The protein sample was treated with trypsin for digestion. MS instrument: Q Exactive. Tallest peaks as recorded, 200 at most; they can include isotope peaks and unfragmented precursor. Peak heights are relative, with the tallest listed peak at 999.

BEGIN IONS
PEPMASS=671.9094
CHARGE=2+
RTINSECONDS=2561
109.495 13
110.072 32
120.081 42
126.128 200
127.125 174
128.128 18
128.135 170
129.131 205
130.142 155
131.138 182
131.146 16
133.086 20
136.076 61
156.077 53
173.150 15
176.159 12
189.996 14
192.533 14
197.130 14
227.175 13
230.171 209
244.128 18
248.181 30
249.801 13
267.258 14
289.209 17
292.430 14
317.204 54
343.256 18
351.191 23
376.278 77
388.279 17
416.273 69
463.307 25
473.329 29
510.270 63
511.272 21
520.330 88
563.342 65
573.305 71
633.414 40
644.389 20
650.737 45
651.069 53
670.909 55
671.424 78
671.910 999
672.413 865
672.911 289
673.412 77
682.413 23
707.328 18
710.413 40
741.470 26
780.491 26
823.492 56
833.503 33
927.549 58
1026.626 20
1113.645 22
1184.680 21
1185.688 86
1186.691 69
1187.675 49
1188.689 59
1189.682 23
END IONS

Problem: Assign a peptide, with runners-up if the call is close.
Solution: (tmt)-SVFFIGSK(tmt), 99%

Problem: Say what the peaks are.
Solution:
120.081 immonium F
126.128 reporter ion
127.125 reporter ion
128.128 reporter ion
128.135 reporter ion
129.131 reporter ion
130.142 reporter ion
131.138 reporter ion
131.146 reporter ion
230.171 whole tag
289.209 a1
317.204 b1
376.278 y1
388.279 a2
416.273 b2
463.307 y2
520.330 y3
563.342 b3
633.414 y4
671.910 parent++
672.413 parent++ 13C
672.911 parent++ 13C2
673.412 parent++ 13C3
682.413 a4
710.413 b4
780.491 y5
823.492 b5
927.549 y6
1026.626 y7

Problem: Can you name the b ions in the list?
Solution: b1, b2, b3, b4 and b5.

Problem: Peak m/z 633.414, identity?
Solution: Ion: y4. m/z: 633.414. Corresponds to the last 4 residues (IGSK), charge 1+.